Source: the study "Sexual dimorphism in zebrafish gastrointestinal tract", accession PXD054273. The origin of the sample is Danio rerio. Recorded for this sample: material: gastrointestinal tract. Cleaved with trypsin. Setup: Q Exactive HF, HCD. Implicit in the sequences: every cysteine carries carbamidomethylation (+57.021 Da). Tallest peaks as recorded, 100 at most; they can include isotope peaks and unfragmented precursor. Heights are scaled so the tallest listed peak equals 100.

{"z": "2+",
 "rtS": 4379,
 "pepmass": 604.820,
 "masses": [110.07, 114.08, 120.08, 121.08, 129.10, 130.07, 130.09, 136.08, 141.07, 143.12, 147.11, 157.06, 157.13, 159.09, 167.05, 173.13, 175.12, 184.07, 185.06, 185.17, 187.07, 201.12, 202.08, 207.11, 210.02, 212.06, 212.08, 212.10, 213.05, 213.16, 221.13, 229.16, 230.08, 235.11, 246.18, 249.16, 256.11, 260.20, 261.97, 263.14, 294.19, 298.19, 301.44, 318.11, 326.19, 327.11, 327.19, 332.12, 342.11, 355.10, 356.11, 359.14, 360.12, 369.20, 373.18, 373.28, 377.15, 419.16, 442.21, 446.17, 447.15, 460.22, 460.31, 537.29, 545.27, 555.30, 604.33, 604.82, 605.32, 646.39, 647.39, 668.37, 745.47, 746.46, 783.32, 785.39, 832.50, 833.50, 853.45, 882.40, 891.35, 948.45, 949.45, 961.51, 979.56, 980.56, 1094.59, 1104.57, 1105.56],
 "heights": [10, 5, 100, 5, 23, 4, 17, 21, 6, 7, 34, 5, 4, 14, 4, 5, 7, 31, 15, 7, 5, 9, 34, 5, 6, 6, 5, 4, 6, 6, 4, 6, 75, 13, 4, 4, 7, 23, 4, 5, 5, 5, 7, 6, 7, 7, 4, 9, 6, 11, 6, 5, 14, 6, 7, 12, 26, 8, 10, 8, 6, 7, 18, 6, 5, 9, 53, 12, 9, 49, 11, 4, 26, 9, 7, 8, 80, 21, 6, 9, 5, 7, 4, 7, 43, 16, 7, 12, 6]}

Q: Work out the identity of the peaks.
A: 147.11 -> y1, 260.20 -> y2, 373.28 -> y3, 460.31 -> y4, 646.39 -> y5, 745.47 -> y6, 832.50 -> y7, 979.56 -> y8, 1094.59 -> y9, 230.08 -> b2, 377.15 -> b3, 129.10 -> y1-18, 130.09 -> y1-17, 212.06 -> b2-18, 213.05 -> b2-17, 359.14 -> b3-18, 360.12 -> b3-17, 446.17 -> b4-18, 447.15 -> b4-17, 202.08 -> a2, 604.82 -> parent^2, 173.13 -> SI-28 internal, 201.12 -> SI internal, 207.11 -> FS-28 internal, 235.11 -> FS internal, 373.18 -> SVW internal, 460.22 -> SVWS internal, 120.08 -> Imm-F, 159.09 -> Imm-W, 121.08 -> Imm-F+i, 605.32 -> parent^2+i, 647.39 -> y5+i, 746.46 -> y6+i, 833.50 -> y7+i, 980.56 -> y8+i

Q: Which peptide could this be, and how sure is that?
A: NDFSVWSILK, 0.99